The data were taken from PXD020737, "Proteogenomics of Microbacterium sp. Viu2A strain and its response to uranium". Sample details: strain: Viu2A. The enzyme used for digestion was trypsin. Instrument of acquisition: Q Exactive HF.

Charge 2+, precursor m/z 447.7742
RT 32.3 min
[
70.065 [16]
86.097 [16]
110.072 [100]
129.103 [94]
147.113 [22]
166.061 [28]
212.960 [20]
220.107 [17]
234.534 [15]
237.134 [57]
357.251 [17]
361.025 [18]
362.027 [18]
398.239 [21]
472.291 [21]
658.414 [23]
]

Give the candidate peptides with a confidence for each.
VHITSPIK, 0.99

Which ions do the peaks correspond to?
imm. P	70.065
imm. L/I	86.097
imm. H	110.072
y(1)-H2O	129.103
y(1)	147.113
b(2)	237.134
y(3)	357.251
y(7)^2+	398.239
y(6)	658.414